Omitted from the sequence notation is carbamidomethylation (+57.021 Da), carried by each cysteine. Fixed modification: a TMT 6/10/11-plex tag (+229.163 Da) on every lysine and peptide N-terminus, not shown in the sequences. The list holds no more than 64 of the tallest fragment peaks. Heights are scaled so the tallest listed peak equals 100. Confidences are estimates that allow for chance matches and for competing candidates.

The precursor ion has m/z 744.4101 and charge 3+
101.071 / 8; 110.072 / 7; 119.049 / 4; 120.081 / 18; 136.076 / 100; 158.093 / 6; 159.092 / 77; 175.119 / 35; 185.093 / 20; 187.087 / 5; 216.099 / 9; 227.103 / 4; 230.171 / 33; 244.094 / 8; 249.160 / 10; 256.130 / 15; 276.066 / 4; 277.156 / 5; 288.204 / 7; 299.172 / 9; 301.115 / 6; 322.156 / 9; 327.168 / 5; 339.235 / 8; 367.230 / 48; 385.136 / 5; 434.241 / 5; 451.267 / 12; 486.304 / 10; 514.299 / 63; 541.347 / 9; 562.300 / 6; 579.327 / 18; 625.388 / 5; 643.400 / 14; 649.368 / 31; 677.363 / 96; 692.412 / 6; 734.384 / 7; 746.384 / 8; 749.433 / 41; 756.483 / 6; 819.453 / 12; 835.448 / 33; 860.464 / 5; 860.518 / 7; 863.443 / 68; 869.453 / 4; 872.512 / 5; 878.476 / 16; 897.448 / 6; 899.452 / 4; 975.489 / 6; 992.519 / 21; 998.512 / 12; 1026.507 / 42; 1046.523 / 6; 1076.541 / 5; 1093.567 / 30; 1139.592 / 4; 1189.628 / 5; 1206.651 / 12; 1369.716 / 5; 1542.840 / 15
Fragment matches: 175.119 = y1, 899.452 = y7, 1046.523 = y8, 643.400 = b4, 756.483 = b5, 158.093 = y1-NH3, 625.388 = b4-H2O, 101.071 = immonium Q, 110.072 = immonium H, 120.081 = immonium F, 230.171 = cleaved tag
Possible sequences:
1. LAQTLSTQLFQMVHTQR 0.90
Formula: C95[13C]4H164N27[15N]O28S; Calculated monoisotopic mass: 2230.2095 Da; Error: -0.5 ppm; From protein: Arfaptin-1 (ARFIP1, P53367); Residues: 178-194; Species: Homo sapiens; Measured neutral mass: 2230.208 Da

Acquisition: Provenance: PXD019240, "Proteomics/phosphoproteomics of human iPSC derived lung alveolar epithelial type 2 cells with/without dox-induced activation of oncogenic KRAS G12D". The origin of the sample is Homo sapiens. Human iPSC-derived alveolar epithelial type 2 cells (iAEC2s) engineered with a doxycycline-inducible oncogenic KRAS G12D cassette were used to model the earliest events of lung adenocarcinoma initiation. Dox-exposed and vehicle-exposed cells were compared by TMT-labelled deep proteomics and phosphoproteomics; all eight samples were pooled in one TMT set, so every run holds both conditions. Recorded for this sample: strain: iPSC line with NKX2-1 GFP and SFTPC tdTomato reporters; material: iPSC-derived alveolar epithelial type 2 cells; genotype: doxycycline-inducible KRAS G12D in AAVS1; extract: whole proteome; tmt mix: doxycycline vs vehicle. The protease here was trypsin. The data come from Q Exactive HF-X. Multiply charged fragments may be listed at their singly charged m/z, since the data were charge-deconvoluted.